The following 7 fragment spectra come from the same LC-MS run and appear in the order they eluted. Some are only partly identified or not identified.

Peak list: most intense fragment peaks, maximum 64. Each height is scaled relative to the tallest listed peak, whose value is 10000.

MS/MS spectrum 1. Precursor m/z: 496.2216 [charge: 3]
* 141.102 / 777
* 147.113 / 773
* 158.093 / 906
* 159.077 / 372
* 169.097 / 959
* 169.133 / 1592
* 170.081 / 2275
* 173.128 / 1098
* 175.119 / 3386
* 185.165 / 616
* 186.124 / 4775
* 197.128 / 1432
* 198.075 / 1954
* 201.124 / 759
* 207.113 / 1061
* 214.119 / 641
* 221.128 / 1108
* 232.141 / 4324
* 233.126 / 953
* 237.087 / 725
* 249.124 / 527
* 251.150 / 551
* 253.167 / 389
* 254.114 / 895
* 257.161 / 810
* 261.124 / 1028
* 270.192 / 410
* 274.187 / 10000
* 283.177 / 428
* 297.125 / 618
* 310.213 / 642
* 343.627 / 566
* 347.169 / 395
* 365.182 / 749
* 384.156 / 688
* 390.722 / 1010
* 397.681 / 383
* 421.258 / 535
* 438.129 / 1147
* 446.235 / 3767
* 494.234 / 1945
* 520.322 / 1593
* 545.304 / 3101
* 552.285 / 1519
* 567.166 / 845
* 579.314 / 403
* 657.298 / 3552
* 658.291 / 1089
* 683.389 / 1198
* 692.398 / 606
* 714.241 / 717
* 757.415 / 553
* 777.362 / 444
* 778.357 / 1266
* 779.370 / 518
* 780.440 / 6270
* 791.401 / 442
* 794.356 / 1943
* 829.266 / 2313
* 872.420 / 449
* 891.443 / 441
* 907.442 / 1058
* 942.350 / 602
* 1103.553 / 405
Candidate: LRDEFDIVGDVR, carrying an iron(III) ion in place of three protons (+52.911 Da) at an undetermined site [90%]
Organism: Rattus norvegicus
Annotation:
* 141.102 / 777 (?)
* 147.113 / 773 (?)
* 158.093 / 906 (y(1)-NH3)
* 159.077 / 372 (?)
* 169.097 / 959 (?)
* 169.133 / 1592 (?)
* 170.081 / 2275 (?)
* 173.128 / 1098 (?)
* 175.119 / 3386 (y(1))
* 185.165 / 616 (?)
* 186.124 / 4775 (?)
* 197.128 / 1432 (?)
* 198.075 / 1954 (?)
* 201.124 / 759 (?)
* 207.113 / 1061 (?)
* 214.119 / 641 (?)
* 221.128 / 1108 (?)
* 232.141 / 4324 (?)
* 233.126 / 953 (?)
* 237.087 / 725 (?)
* 249.124 / 527 (?)
* 251.150 / 551 (?)
* 253.167 / 389 (b(2)-NH3)
* 254.114 / 895 (?)
* 257.161 / 810 (y(2)-NH3)
* 261.124 / 1028 (?)
* 270.192 / 410 (b(2))
* 274.187 / 10000 (y(2))
* 283.177 / 428 (?)
* 297.125 / 618 (?)
* 310.213 / 642 (?)
* 343.627 / 566 (?)
* 347.169 / 395 (?)
* 365.182 / 749 (?)
* 384.156 / 688 (?)
* 390.722 / 1010 (?)
* 397.681 / 383 (?)
* 421.258 / 535 (?)
* 438.129 / 1147 (b(3))
* 446.235 / 3767 (y(4))
* 494.234 / 1945 (?)
* 520.322 / 1593 (?)
* 545.304 / 3101 (y(5))
* 552.285 / 1519 (?)
* 567.166 / 845 (b(4))
* 579.314 / 403 (?)
* 657.298 / 3552 (?)
* 658.291 / 1089 (?)
* 683.389 / 1198 (?)
* 692.398 / 606 (?)
* 714.241 / 717 (b(5))
* 757.415 / 553 (?)
* 777.362 / 444 (?)
* 778.357 / 1266 (?)
* 779.370 / 518 (?)
* 780.440 / 6270 (?)
* 791.401 / 442 (?)
* 794.356 / 1943 (?)
* 829.266 / 2313 (b(6))
* 872.420 / 449 (?)
* 891.443 / 441 (?)
* 907.442 / 1058 (?)
* 942.350 / 602 (b(7))
* 1103.553 / 405 (?)

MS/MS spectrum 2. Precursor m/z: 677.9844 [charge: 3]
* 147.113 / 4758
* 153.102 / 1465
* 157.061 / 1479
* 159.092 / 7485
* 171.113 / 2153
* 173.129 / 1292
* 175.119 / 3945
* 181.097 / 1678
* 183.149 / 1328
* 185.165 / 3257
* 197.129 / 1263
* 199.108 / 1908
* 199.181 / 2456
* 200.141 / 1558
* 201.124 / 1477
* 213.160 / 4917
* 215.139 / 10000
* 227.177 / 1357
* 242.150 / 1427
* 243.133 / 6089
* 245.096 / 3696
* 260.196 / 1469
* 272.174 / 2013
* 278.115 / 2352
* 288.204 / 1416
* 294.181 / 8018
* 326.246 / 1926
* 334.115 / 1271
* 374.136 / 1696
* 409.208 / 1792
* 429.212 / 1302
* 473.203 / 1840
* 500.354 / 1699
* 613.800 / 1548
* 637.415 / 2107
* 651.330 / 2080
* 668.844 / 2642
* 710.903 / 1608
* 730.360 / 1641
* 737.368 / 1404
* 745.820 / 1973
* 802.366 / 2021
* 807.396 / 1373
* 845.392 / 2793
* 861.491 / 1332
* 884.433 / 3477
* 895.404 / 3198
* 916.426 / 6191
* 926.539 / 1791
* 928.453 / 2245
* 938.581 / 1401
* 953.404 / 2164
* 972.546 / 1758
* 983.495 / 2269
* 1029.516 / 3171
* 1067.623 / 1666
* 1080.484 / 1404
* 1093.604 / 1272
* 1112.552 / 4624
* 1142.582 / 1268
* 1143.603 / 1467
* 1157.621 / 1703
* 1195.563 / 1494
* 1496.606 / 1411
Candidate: IEWLESH[+57.0215]QDADIEDFK [65%]; alternatively IEWLE[+57.0215]SHQDADIEDFK [5%]
Annotation (first sequence):
* 147.113 / 4758 (y(1))
* 153.102 / 1465 (?)
* 157.061 / 1479 (?)
* 159.092 / 7485 (Imm-W)
* 171.113 / 2153 (?)
* 173.129 / 1292 (?)
* 175.119 / 3945 (?)
* 181.097 / 1678 (?)
* 183.149 / 1328 (?)
* 185.165 / 3257 (?)
* 197.129 / 1263 (?)
* 199.108 / 1908 (?)
* 199.181 / 2456 (?)
* 200.141 / 1558 (?)
* 201.124 / 1477 (?)
* 213.160 / 4917 (?)
* 215.139 / 10000 (a(2))
* 227.177 / 1357 (?)
* 242.150 / 1427 (?)
* 243.133 / 6089 (b(2))
* 245.096 / 3696 (?)
* 260.196 / 1469 (?)
* 272.174 / 2013 (?)
* 278.115 / 2352 (?)
* 288.204 / 1416 (?)
* 294.181 / 8018 (y(2))
* 326.246 / 1926 (?)
* 334.115 / 1271 (?)
* 374.136 / 1696 (?)
* 409.208 / 1792 (y(3))
* 429.212 / 1302 (b(3))
* 473.203 / 1840 (?)
* 500.354 / 1699 (?)
* 613.800 / 1548 (?)
* 637.415 / 2107 (?)
* 651.330 / 2080 (y(5))
* 668.844 / 2642 (?)
* 710.903 / 1608 (?)
* 730.360 / 1641 (?)
* 737.368 / 1404 (?)
* 745.820 / 1973 (y(12)(2+))
* 802.366 / 2021 (y(13)(2+))
* 807.396 / 1373 (?)
* 845.392 / 2793 (?)
* 861.491 / 1332 (?)
* 884.433 / 3477 (?)
* 895.404 / 3198 (y(14)(2+))
* 916.426 / 6191 (?)
* 926.539 / 1791 (?)
* 928.453 / 2245 (?)
* 938.581 / 1401 (?)
* 953.404 / 2164 (?)
* 972.546 / 1758 (?)
* 983.495 / 2269 (?)
* 1029.516 / 3171 (?)
* 1067.623 / 1666 (?)
* 1080.484 / 1404 (y(9))
* 1093.604 / 1272 (?)
* 1112.552 / 4624 (?)
* 1142.582 / 1268 (?)
* 1143.603 / 1467 (?)
* 1157.621 / 1703 (?)
* 1195.563 / 1494 (?)
* 1496.606 / 1411 (?)

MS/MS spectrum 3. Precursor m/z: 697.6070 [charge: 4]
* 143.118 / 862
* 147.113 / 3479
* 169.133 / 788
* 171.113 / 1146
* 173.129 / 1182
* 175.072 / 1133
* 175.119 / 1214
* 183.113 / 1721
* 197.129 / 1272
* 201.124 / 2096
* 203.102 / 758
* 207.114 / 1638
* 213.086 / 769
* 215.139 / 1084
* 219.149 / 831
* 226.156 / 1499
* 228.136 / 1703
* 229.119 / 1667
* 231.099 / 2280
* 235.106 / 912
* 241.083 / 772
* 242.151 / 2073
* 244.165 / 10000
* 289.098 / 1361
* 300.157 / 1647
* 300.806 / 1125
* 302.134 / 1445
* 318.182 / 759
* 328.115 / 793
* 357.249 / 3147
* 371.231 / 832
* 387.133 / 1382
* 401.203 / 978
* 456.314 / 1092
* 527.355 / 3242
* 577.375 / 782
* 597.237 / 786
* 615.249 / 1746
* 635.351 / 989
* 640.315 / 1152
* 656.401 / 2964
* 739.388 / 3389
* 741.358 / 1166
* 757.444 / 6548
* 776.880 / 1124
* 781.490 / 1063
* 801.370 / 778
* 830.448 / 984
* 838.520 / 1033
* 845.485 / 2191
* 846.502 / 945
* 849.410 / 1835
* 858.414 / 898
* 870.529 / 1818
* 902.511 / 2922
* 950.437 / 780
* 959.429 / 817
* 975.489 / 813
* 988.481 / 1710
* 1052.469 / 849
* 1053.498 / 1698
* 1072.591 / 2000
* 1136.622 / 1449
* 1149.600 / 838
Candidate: IQFHNVKPEC[+57.0215]LDAYN[+0.9840]SLTEAVLPK [95%]
Mods: carbamidomethylation on C10 and deamidation on N15 | Bond coverage: 14 of 23 | Organism: Rattus norvegicus
Annotation:
* 143.118 / 862 (int AV-CO)
* 147.113 / 3479 (y(1))
* 169.133 / 788 (?)
* 171.113 / 1146 (int AV)
* 173.129 / 1182 (int SL-CO)
* 175.072 / 1133 (?)
* 175.119 / 1214 (?)
* 183.113 / 1721 (int SL-H2O)
* 197.129 / 1272 (int LT-H2O)
* 201.124 / 2096 (int SL)
* 203.102 / 758 (int TE-CO)
* 207.114 / 1638 (int AY-CO)
* 213.086 / 769 (int TE-H2O)
* 215.139 / 1084 (int LT)
* 219.149 / 831 (?)
* 226.156 / 1499 (y(2)-H2O)
* 228.136 / 1703 (?)
* 229.119 / 1667 (int LD)
* 231.099 / 2280 (int TE)
* 235.106 / 912 (int AY)
* 241.083 / 772 (?)
* 242.151 / 2073 (b(2))
* 244.165 / 10000 (y(2))
* 289.098 / 1361 (?)
* 300.157 / 1647 (int LDA)
* 300.806 / 1125 (?)
* 302.134 / 1445 (int TEA)
* 318.182 / 759 (?)
* 328.115 / 793 (?)
* 357.249 / 3147 (y(3))
* 371.231 / 832 (?)
* 387.133 / 1382 (int PEC[+57.0215])
* 401.203 / 978 (int TEAV)
* 456.314 / 1092 (y(4))
* 527.355 / 3242 (y(5))
* 577.375 / 782 (?)
* 597.237 / 786 (?)
* 615.249 / 1746 (?)
* 635.351 / 989 (?)
* 640.315 / 1152 (b(5))
* 656.401 / 2964 (y(6))
* 739.388 / 3389 (b(6))
* 741.358 / 1166 (b(12)(2+))
* 757.444 / 6548 (y(7))
* 776.880 / 1124 (b(13)(2+))
* 781.490 / 1063 (?)
* 801.370 / 778 (?)
* 830.448 / 984 (?)
* 838.520 / 1033 (?)
* 845.485 / 2191 (?)
* 846.502 / 945 (?)
* 849.410 / 1835 (?)
* 858.414 / 898 (b(14)(2+))
* 870.529 / 1818 (y(8))
* 902.511 / 2922 (?)
* 950.437 / 780 (b(16)-H2O(2+))
* 959.429 / 817 (?)
* 975.489 / 813 (?)
* 988.481 / 1710 (?)
* 1052.469 / 849 (?)
* 1053.498 / 1698 (?)
* 1072.591 / 2000 (y(10))
* 1136.622 / 1449 (?)
* 1149.600 / 838 (?)

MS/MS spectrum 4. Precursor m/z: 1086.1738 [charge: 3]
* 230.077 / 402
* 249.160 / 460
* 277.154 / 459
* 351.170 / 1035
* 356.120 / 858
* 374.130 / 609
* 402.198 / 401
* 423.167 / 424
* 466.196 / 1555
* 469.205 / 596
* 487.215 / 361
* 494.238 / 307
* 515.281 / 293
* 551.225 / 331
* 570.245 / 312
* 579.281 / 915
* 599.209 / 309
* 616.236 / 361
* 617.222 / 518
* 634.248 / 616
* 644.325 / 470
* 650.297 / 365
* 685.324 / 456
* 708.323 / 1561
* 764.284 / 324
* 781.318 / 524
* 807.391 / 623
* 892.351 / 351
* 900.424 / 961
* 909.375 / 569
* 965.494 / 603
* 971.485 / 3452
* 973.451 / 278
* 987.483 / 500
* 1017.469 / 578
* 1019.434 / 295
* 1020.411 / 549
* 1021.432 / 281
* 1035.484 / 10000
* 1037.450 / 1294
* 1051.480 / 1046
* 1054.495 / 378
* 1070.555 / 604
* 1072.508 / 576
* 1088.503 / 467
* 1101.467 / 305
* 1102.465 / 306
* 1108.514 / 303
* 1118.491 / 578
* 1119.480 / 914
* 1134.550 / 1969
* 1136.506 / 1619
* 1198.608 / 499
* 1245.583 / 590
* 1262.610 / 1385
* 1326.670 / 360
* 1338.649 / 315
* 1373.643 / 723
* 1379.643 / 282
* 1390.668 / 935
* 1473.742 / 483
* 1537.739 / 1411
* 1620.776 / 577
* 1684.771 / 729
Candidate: IYAEDPDNNFM[+15.9949]PGAGPLVHLSTPPPDMSTR at M+1 [45%]; alternatively IYAEDPDN[+0.9840]NFM[+15.9949]PGAGPLVHLSTPPPDMSTR [5%]; alternatively IYAEDPDNN[+0.9840]FM[+15.9949]PGAGPLVHLSTPPPDMSTR [5%]
Annotation (first sequence):
* 230.077 / 402 (?)
* 249.160 / 460 (a(2))
* 277.154 / 459 (b(2))
* 351.170 / 1035 (?)
* 356.120 / 858 (?)
* 374.130 / 609 (?)
* 402.198 / 401 (?)
* 423.167 / 424 (?)
* 466.196 / 1555 (?)
* 469.205 / 596 (?)
* 487.215 / 361 (?)
* 494.238 / 307 (y(4))
* 515.281 / 293 (?)
* 551.225 / 331 (?)
* 570.245 / 312 (?)
* 579.281 / 915 (?)
* 599.209 / 309 (?)
* 616.236 / 361 (?)
* 617.222 / 518 (?)
* 634.248 / 616 (?)
* 644.325 / 470 (?)
* 650.297 / 365 (?)
* 685.324 / 456 (?)
* 708.323 / 1561 (?)
* 764.284 / 324 (?)
* 781.318 / 524 (?)
* 807.391 / 623 (?)
* 892.351 / 351 (?)
* 900.424 / 961 (y(8))
* 909.375 / 569 (?)
* 965.494 / 603 (y(19)(2+))
* 971.485 / 3452 (?)
* 973.451 / 278 (?)
* 987.483 / 500 (?)
* 1017.469 / 578 (?)
* 1019.434 / 295 (?)
* 1020.411 / 549 (?)
* 1021.432 / 281 (?)
* 1035.484 / 10000 (?)
* 1037.450 / 1294 (?)
* 1051.480 / 1046 (?)
* 1054.495 / 378 (?)
* 1070.555 / 604 (?)
* 1072.508 / 576 (?)
* 1088.503 / 467 (y(10))
* 1101.467 / 305 (?)
* 1102.465 / 306 (?)
* 1108.514 / 303 (?)
* 1118.491 / 578 (?)
* 1119.480 / 914 (?)
* 1134.550 / 1969 (?)
* 1136.506 / 1619 (?)
* 1198.608 / 499 (?)
* 1245.583 / 590 (?)
* 1262.610 / 1385 (?)
* 1326.670 / 360 (?)
* 1338.649 / 315 (y(12))
* 1373.643 / 723 (?)
* 1379.643 / 282 (?)
* 1390.668 / 935 (?)
* 1473.742 / 483 (?)
* 1537.739 / 1411 (?)
* 1620.776 / 577 (?)
* 1684.771 / 729 (?)

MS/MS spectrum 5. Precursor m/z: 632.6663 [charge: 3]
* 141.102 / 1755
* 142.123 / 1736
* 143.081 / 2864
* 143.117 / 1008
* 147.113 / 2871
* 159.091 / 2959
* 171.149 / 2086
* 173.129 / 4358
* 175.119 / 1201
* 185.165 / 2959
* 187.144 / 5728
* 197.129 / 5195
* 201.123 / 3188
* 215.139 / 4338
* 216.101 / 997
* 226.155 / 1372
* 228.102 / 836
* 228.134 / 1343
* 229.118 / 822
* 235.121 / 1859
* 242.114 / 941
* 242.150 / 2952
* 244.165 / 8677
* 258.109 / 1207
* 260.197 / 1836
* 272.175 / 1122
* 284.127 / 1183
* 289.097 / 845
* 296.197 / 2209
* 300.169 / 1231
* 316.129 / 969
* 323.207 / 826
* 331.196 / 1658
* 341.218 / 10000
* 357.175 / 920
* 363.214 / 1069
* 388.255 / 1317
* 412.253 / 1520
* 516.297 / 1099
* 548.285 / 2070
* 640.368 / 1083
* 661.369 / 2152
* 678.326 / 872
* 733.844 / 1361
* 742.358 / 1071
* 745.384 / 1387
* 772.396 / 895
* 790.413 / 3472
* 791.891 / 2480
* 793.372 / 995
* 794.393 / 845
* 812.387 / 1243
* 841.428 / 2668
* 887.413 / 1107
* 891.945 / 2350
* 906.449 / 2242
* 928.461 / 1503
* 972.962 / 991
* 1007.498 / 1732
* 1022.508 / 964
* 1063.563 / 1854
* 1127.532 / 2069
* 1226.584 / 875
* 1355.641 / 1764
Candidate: ITVVQEVDTVEIC[+57.0215]GALK plus a sodium ion in place of a proton (+21.982 Da), site not determined [90%]
Organism: Rattus norvegicus
Annotation:
* 141.102 / 1755 (?)
* 142.123 / 1736 (?)
* 143.081 / 2864 (?)
* 143.117 / 1008 (?)
* 147.113 / 2871 (y(1))
* 159.091 / 2959 (?)
* 171.149 / 2086 (?)
* 173.129 / 4358 (?)
* 175.119 / 1201 (?)
* 185.165 / 2959 (?)
* 187.144 / 5728 (a(2))
* 197.129 / 5195 (b(2)-H2O)
* 201.123 / 3188 (?)
* 215.139 / 4338 (b(2))
* 216.101 / 997 (?)
* 226.155 / 1372 (?)
* 228.102 / 836 (?)
* 228.134 / 1343 (?)
* 229.118 / 822 (?)
* 235.121 / 1859 (?)
* 242.114 / 941 (?)
* 242.150 / 2952 (int GAL)
* 244.165 / 8677 (?)
* 258.109 / 1207 (?)
* 260.197 / 1836 (y(2))
* 272.175 / 1122 (?)
* 284.127 / 1183 (?)
* 289.097 / 845 (int C[+57.0215]GA)
* 296.197 / 2209 (b(3)-H2O)
* 300.169 / 1231 (?)
* 316.129 / 969 (?)
* 323.207 / 826 (?)
* 331.196 / 1658 (?)
* 341.218 / 10000 (?)
* 357.175 / 920 (int VQE)
* 363.214 / 1069 (?)
* 388.255 / 1317 (y(4))
* 412.253 / 1520 (?)
* 516.297 / 1099 (?)
* 548.285 / 2070 (y(5))
* 640.368 / 1083 (?)
* 661.369 / 2152 (y(6))
* 678.326 / 872 (y(12)(2+))
* 733.844 / 1361 (y(13)-NH3(2+))
* 742.358 / 1071 (y(13)(2+))
* 745.384 / 1387 (?)
* 772.396 / 895 (y(7)-H2O)
* 790.413 / 3472 (y(7))
* 791.891 / 2480 (y(14)(2+))
* 793.372 / 995 (?)
* 794.393 / 845 (?)
* 812.387 / 1243 (?)
* 841.428 / 2668 (y(15)(2+))
* 887.413 / 1107 (?)
* 891.945 / 2350 (y(16)(2+))
* 906.449 / 2242 (b(8))
* 928.461 / 1503 (?)
* 972.962 / 991 (?)
* 1007.498 / 1732 (b(9))
* 1022.508 / 964 (?)
* 1063.563 / 1854 (?)
* 1127.532 / 2069 (y(10))
* 1226.584 / 875 (?)
* 1355.641 / 1764 (y(12))

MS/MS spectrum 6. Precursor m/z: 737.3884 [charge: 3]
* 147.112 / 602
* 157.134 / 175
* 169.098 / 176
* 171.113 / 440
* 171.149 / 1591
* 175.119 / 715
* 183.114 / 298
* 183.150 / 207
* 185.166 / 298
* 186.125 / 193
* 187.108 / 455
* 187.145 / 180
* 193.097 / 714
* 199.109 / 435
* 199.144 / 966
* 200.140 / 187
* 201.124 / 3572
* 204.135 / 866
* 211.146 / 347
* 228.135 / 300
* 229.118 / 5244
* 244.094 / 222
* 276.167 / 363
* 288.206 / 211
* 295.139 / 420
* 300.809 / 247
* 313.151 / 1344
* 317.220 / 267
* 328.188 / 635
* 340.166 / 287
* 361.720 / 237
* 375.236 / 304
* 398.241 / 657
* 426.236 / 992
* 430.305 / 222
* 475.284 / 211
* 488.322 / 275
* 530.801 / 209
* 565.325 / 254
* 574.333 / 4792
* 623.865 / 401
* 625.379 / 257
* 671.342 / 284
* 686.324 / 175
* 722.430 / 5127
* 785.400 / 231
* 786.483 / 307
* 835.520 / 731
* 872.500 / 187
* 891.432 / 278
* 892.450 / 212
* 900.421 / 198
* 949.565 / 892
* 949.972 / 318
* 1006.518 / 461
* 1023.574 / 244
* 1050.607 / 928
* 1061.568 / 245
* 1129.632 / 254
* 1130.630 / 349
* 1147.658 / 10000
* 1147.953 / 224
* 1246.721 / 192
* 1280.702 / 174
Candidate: VVLDD[-18.0106]KDYFLFRDGDILGK [10%]; alternatively VVLDDKD[-18.0106]YFLFRDGDILGK [10%]; alternatively VVLDDKDYFLFRD[-18.0106]GDILGK [5%]; alternatively VVLDDKDYFLFRDGD[-18.0106]ILGK [5%]
Annotation (first sequence):
* 147.112 / 602 (y(1))
* 157.134 / 175 (?)
* 169.098 / 176 (?)
* 171.113 / 440 (?)
* 171.149 / 1591 (a(2))
* 175.119 / 715 (?)
* 183.114 / 298 (?)
* 183.150 / 207 (?)
* 185.166 / 298 (?)
* 186.125 / 193 (y(2)-H2O)
* 187.108 / 455 (y(2)-NH3)
* 187.145 / 180 (?)
* 193.097 / 714 (?)
* 199.109 / 435 (?)
* 199.144 / 966 (b(2))
* 200.140 / 187 (?)
* 201.124 / 3572 (?)
* 204.135 / 866 (y(2))
* 211.146 / 347 (?)
* 228.135 / 300 (?)
* 229.118 / 5244 (?)
* 244.094 / 222 (?)
* 276.167 / 363 (?)
* 288.206 / 211 (?)
* 295.139 / 420 (?)
* 300.809 / 247 (?)
* 313.151 / 1344 (?)
* 317.220 / 267 (y(3))
* 328.188 / 635 (?)
* 340.166 / 287 (?)
* 361.720 / 237 (?)
* 375.236 / 304 (?)
* 398.241 / 657 (?)
* 426.236 / 992 (?)
* 430.305 / 222 (y(4))
* 475.284 / 211 (?)
* 488.322 / 275 (?)
* 530.801 / 209 (?)
* 565.325 / 254 (?)
* 574.333 / 4792 (?)
* 623.865 / 401 (?)
* 625.379 / 257 (?)
* 671.342 / 284 (y(17)(3+))
* 686.324 / 175 (?)
* 722.430 / 5127 (?)
* 785.400 / 231 (?)
* 786.483 / 307 (?)
* 835.520 / 731 (?)
* 872.500 / 187 (?)
* 891.432 / 278 (?)
* 892.450 / 212 (y(15)(2+))
* 900.421 / 198 (?)
* 949.565 / 892 (?)
* 949.972 / 318 (y(16)(2+))
* 1006.518 / 461 (y(17)(2+))
* 1023.574 / 244 (?)
* 1050.607 / 928 (?)
* 1061.568 / 245 (?)
* 1129.632 / 254 (?)
* 1130.630 / 349 (?)
* 1147.658 / 10000 (?)
* 1147.953 / 224 (?)
* 1246.721 / 192 (?)
* 1280.702 / 174 (y(11))

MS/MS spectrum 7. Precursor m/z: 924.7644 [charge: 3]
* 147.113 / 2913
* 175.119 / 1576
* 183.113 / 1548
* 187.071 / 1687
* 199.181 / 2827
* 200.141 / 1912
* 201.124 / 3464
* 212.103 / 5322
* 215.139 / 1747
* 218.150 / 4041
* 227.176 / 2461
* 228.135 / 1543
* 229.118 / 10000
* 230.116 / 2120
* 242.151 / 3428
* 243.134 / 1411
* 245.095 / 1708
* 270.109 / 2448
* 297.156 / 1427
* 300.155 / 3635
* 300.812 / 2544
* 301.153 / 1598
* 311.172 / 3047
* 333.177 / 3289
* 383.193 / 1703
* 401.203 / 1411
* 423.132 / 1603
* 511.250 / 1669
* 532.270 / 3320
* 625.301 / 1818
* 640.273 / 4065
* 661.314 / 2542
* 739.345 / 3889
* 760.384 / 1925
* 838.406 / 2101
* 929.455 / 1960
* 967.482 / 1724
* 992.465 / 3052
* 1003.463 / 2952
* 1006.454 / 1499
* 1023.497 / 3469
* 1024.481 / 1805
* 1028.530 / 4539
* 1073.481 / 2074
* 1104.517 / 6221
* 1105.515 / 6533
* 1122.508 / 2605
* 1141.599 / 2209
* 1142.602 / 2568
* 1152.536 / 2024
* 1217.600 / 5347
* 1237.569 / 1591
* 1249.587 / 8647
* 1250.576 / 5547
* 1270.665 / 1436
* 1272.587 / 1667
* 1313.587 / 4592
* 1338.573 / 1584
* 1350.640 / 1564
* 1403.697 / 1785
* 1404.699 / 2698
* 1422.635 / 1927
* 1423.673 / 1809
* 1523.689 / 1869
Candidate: IDATQVEVNPFGETPEGQVVC[+57.0215]FDAK with a sodium ion in place of a proton (+21.982 Da); the site is not settled [90%]
Organism: Rattus norvegicus
Annotation:
* 147.113 / 2913 (y(1))
* 175.119 / 1576 (?)
* 183.113 / 1548 (?)
* 187.071 / 1687 (?)
* 199.181 / 2827 (?)
* 200.141 / 1912 (y(2)-H2O)
* 201.124 / 3464 (a(2))
* 212.103 / 5322 (?)
* 215.139 / 1747 (?)
* 218.150 / 4041 (y(2))
* 227.176 / 2461 (?)
* 228.135 / 1543 (?)
* 229.118 / 10000 (b(2))
* 230.116 / 2120 (?)
* 242.151 / 3428 (?)
* 243.134 / 1411 (?)
* 245.095 / 1708 (?)
* 270.109 / 2448 (?)
* 297.156 / 1427 (?)
* 300.155 / 3635 (b(3))
* 300.812 / 2544 (?)
* 301.153 / 1598 (int ATQ)
* 311.172 / 3047 (int VNP)
* 333.177 / 3289 (y(3))
* 383.193 / 1703 (b(4)-H2O)
* 401.203 / 1411 (b(4))
* 423.132 / 1603 (int C[+57.0215]FD)
* 511.250 / 1669 (b(5)-H2O)
* 532.270 / 3320 (?)
* 625.301 / 1818 (y(11)(2+))
* 640.273 / 4065 (y(5))
* 661.314 / 2542 (?)
* 739.345 / 3889 (y(6))
* 760.384 / 1925 (?)
* 838.406 / 2101 (y(7))
* 929.455 / 1960 (?)
* 967.482 / 1724 (?)
* 992.465 / 3052 (?)
* 1003.463 / 2952 (?)
* 1006.454 / 1499 (?)
* 1023.497 / 3469 (y(9))
* 1024.481 / 1805 (?)
* 1028.530 / 4539 (?)
* 1073.481 / 2074 (?)
* 1104.517 / 6221 (?)
* 1105.515 / 6533 (?)
* 1122.508 / 2605 (y(20)(2+))
* 1141.599 / 2209 (?)
* 1142.602 / 2568 (?)
* 1152.536 / 2024 (y(10))
* 1217.600 / 5347 (?)
* 1237.569 / 1591 (?)
* 1249.587 / 8647 (y(11))
* 1250.576 / 5547 (?)
* 1270.665 / 1436 (?)
* 1272.587 / 1667 (y(23)(2+))
* 1313.587 / 4592 (?)
* 1338.573 / 1584 (?)
* 1350.640 / 1564 (y(12))
* 1403.697 / 1785 (?)
* 1404.699 / 2698 (?)
* 1422.635 / 1927 (?)
* 1423.673 / 1809 (?)
* 1523.689 / 1869 (b(14))

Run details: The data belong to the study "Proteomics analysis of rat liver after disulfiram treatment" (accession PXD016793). The sample was taken from Rattus norvegicus. Recorded for this sample: strain: Sprague-Dawley; material: liver; treatment: none (standard diet alone); dose: 0 mg/kg body weight; medium: standard diet; time: 12 weeks. The proteins had been digested by trypsin. Instrument and fragmentation method: Q Exactive, HCD.